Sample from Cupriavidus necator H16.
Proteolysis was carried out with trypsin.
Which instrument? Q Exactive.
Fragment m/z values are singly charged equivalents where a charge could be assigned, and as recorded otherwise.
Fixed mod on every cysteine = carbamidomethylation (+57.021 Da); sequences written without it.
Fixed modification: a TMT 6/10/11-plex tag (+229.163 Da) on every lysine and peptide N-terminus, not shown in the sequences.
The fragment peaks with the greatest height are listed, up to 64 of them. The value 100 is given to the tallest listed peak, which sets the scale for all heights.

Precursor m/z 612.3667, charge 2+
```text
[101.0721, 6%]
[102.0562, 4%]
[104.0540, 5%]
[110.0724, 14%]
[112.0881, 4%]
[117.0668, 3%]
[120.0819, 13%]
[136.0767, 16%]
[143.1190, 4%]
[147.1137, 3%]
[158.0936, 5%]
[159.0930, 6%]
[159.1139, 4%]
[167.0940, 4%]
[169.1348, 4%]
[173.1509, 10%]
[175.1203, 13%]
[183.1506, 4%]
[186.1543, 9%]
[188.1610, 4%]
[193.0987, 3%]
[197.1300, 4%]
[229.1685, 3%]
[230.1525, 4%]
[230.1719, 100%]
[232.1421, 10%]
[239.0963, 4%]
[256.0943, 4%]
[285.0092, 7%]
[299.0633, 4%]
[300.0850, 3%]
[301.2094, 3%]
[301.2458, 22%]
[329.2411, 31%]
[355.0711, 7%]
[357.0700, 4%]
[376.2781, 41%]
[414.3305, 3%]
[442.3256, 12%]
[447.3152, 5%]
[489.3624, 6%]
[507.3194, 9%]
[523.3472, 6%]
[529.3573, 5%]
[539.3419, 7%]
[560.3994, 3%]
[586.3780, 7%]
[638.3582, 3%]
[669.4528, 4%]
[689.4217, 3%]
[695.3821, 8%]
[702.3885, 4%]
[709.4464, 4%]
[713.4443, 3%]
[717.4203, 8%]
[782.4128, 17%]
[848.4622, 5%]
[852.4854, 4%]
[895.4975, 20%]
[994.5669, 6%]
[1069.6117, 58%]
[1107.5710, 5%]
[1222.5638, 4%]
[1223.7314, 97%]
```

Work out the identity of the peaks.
[(376.28, "y1+"), (507.32, "y2+"), (638.36, "y3+"), (695.38, "y4+"), (782.41, "y5+"), (895.50, "y6+"), (329.24, "b1+"), (442.33, "b2+"), (529.36, "b3+"), (586.38, "b4+"), (717.42, "b5+"), (848.46, "b6+"), (301.25, "a1+"), (414.33, "a2+"), (689.42, "a5+"), (1223.73, "precursor+"), (104.05, "imm(M)"), (230.17, "tag ion")]

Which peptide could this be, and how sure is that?
VISGMMK
Confidence: 0.99

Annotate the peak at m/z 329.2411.
m/z 329.2411 is due to b1+, that is, the first residue (V), charge 1+.

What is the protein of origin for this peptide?
ABC-type transporter, periplasmic component: PAAT family (H16_A0472, Q0KEE9), residues 249 to 255.

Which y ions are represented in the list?
y1, y2, y3, y4, y5 and y6.

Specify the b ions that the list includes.
b1, b2, b3, b4, b5 and b6.